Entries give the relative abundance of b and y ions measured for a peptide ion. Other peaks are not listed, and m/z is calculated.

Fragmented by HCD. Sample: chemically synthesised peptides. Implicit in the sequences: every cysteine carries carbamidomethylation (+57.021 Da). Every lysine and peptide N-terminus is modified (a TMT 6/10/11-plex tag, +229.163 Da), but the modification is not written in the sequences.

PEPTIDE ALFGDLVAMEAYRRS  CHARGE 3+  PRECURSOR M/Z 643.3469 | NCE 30
262.151	77	y2
291.161	19	y4++
301.207	135	b1
326.680	307	y5++
391.201	19	y6++
414.291	96	b2
456.721	19	y7++
492.240	77	y8++
541.774	38	y9++
561.360	58	b3
581.315	19	y4
598.316	999	y10++
618.381	19	b4
652.353	19	y5
684.340	38	y12++
733.408	711	b5
757.875	77	y13++
814.417	96	y14++
833.945	58	b13++
846.492	384	b6
945.561	115	b7
983.473	19	y8
1016.598	77	b8
1276.681	19	b10

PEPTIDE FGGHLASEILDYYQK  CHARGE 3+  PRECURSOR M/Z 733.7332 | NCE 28
314.674	140	b4++
334.202	30	y3++
371.216	180	b5++
376.276	250	y1
406.734	250	b6++
415.734	20	y4++
450.250	130	b7++
491.282	20	b3
504.334	420	y2
514.772	999	b8++
571.314	599	b9++
627.856	190	b10++
628.340	240	b4
667.398	430	y3
685.369	889	b11++
741.424	60	b5
766.901	140	b12++
812.462	70	b6
830.461	260	y4
848.433	30	b13++
899.494	20	b7
912.462	20	b14++
945.488	390	y5
1028.536	70	b8
1058.572	240	y6
1141.620	30	b9
1171.656	60	y7
1254.704	10	b10
1300.699	20	y8
1369.731	30	b11
1387.731	40	y9
1458.768	20	y10

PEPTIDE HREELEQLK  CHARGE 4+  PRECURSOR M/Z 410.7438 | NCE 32
245.184	10	y2++
261.143	30	b4+++
262.169	10	b2++
298.838	10	b5+++
326.690	30	b3++
341.852	10	b6+++
376.276	999	y1
391.211	450	b4++
425.249	20	y8+++
447.753	300	b5++
489.360	230	y2
512.275	619	b6++
576.304	380	b7++
617.418	10	y3
781.415	10	b4
1023.542	30	b6

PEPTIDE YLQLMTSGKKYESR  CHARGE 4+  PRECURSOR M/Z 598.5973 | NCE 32
175.119	200	y1
262.151	999	y2
393.234	171	b1
442.603	29	y7+++
505.296	114	y9+++
506.318	257	b2
548.976	86	y10+++
629.357	86	y12+++
634.376	400	b3
663.401	57	y7++
667.052	171	y13+++
667.732	114	b11+++
706.917	114	y8++
710.746	714	b12+++
739.757	143	b13+++
747.460	228	b4
757.441	257	y9++
822.961	171	y10++
878.501	29	b5
879.503	114	y11++
943.532	29	y12++

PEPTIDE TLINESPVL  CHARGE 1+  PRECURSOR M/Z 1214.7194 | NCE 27
328.223	60	y3
331.218	60	b1
415.255	20	y4
444.302	170	b2
557.386	320	b3
671.429	160	b4
800.472	529	b5
887.504	999	b6
984.556	40	b7
1083.625	310	b8